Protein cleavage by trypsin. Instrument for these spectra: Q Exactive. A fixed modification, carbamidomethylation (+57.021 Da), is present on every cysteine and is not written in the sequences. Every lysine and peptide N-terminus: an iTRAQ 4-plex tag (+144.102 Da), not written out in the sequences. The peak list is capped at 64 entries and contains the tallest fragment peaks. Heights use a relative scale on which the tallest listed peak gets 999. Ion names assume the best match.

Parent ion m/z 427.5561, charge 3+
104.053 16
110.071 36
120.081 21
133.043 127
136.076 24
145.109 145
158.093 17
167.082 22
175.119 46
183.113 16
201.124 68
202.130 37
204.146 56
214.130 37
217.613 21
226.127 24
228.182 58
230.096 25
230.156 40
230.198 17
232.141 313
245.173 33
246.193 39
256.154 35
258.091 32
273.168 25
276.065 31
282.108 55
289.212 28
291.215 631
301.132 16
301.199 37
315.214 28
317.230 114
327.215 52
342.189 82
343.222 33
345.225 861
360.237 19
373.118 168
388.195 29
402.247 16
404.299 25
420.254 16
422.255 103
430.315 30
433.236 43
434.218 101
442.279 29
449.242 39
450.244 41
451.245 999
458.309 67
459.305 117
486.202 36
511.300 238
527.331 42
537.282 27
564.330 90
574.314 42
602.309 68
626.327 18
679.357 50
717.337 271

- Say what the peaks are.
  451.245 is y2 | 345.225 is b2 | 291.215 is y1 | 232.141 is b1 | 717.337 is b5 | 373.118 is PCD internal | 145.109 is tag ion | 133.043 is C(cam) immonium | 317.230 is a2 | 434.218 is y2-NH3 | 564.330 is y3 | 602.309 is b4 | 204.146 is a1 | 327.215 is b2-H2O | 679.357 is y4 | 433.236 is y2-H2O | 574.314 is a4 | 486.202 is LPCD internal | 258.091 is PC internal | 276.065 is CD internal | 442.279 is b3 | 230.096 is PC-CO internal | 226.127 is y2^2 | 217.613 is y2-NH3^2

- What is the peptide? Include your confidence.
  SLPCDICK, 99%

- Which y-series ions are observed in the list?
  y1, y2, y3 and y4.

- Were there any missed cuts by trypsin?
  No, none.